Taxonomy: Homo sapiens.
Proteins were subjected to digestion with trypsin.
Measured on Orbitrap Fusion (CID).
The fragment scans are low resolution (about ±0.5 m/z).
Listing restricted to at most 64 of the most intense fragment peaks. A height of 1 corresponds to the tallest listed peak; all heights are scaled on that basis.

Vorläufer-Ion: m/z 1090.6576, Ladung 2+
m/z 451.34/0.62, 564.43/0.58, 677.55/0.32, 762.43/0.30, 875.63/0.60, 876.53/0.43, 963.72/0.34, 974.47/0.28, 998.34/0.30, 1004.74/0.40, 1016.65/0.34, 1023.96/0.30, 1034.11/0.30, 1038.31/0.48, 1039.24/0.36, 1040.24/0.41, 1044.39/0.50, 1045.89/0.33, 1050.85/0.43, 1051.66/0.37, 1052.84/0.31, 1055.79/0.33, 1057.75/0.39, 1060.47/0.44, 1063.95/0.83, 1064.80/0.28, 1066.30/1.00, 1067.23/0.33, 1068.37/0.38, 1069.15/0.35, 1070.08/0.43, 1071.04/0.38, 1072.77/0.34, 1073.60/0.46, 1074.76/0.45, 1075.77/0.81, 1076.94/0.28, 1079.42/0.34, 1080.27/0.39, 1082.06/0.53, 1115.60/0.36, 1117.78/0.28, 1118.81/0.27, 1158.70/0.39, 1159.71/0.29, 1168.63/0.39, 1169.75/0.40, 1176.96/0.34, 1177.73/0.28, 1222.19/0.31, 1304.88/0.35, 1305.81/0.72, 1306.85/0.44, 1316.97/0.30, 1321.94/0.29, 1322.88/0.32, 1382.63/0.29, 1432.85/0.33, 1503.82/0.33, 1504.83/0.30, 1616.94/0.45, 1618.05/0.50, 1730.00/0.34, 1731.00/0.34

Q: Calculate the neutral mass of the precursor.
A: First m/z − 1.00728, then × 2: 2179.301 Da.

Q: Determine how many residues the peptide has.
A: It has 14 residues.

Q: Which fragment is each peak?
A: 451.34 y1, 564.43 y2, 677.55 y3, 762.43 b4, 875.63 b5, 1004.74 y6, 1082.06 p-H2O^2+, 1117.78 y7, 1158.70 b8-H2O, 1304.88 b9, 1305.81 y9, 1306.85 y9 isotope, 1432.85 b10, 1503.82 b11, 1504.83 b11 isotope, 1616.94 b12, 1618.05 b12 isotope, 1730.00 b13, 1731.00 b13 isotope

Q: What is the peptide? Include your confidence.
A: (tmtpro)-LNETISTLQQAILK(tmtpro)
How sure: 0.99
Next best: none